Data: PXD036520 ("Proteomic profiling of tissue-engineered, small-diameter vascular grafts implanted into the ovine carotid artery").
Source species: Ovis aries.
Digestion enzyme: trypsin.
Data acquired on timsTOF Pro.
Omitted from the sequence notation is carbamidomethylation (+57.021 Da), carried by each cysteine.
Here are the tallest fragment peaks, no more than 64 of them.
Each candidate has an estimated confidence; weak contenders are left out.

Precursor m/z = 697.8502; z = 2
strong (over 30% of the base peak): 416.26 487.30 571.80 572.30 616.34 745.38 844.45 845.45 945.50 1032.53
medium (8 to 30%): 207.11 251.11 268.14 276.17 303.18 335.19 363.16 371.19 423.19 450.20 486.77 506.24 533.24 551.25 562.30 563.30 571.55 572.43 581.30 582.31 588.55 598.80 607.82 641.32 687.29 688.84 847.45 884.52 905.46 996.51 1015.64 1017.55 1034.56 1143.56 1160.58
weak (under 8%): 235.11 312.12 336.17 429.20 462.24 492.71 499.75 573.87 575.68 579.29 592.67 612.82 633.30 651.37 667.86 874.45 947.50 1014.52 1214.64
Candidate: YAQSTVEEALQR (confidence 99%)
Formula: C59H95N17O22 | Precursor error: +1.5 ppm | Explained intensity: 57% | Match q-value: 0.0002 | Measured neutral mass: 1393.686 Da
Identified fragments: 235.11 (b2); 303.18 (y2); 363.16 (b3); 416.26 (y3); 429.20 (internal-VEEA); 450.20 (b4); 487.30 (y4); 533.24 (b5-H2O); 551.25 (b5); 571.80 (y10-H2O++); 572.30 (y10-NH3++); 616.34 (y5); 633.30 (b6-NH3); 688.84 (prec-H2O++); 745.38 (y6); 844.45 (y7); 945.50 (y8); 1014.52 (y9-H2O); 1032.53 (y9); 1143.56 (y10-NH3); 1160.58 (y10)